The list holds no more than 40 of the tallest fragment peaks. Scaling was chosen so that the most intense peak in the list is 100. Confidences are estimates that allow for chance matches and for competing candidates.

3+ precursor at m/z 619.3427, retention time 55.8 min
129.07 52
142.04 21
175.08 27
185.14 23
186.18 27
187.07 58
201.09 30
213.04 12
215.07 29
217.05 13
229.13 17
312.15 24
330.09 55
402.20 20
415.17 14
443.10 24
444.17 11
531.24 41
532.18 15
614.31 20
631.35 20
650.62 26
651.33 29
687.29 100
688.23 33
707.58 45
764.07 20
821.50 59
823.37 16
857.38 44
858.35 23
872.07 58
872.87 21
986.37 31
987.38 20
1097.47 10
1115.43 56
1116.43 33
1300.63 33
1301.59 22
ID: ITDIIGKEEGLGVENLR
Probability correct: 50%
Other contenders: LTDIIGKEEGIGVENLR (50%)
Observed mass: 1855.006 Da
Assigned peaks, assuming the first: 175.08 [y1], 187.07 [a2], 215.07 [b2], 312.15 [b3-H2O], 330.09 [b3], 402.20 [y3], 415.17 [a4 or y11+++], 443.10 [b4], 531.24 [y4], 532.18 [y4 13C], 614.31 [b12++], 651.33 [y12++], 687.29 [y6], 688.23 [y6 13C], 707.58 [y13++], 764.07 [y14++], 821.50 [y15++], 857.38 [y8], 858.35 [y8 13C], 872.07 [y16++], 986.37 [y9], 987.38 [y9 13C], 1097.47 [y10-H2O], 1115.43 [y10], 1116.43 [y10 13C], 1300.63 [y12], 1301.59 [y12 13C]

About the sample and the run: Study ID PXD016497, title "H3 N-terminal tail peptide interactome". The biological source of the sample is Xenopus laevis. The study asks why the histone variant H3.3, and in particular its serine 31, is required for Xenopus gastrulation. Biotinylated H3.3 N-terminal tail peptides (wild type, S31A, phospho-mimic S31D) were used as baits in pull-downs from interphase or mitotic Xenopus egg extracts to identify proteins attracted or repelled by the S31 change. Experimental condition: material: egg extract; extract: biotinylated H3.3 N-terminal tail peptide pull-down, streptavidin beads. Peptides were produced with trypsin as the protease. The fragmentation method was HCD, and the measurements were made on Orbitrap Fusion. Fragment masses are of low resolution, good to about 0.5 m/z.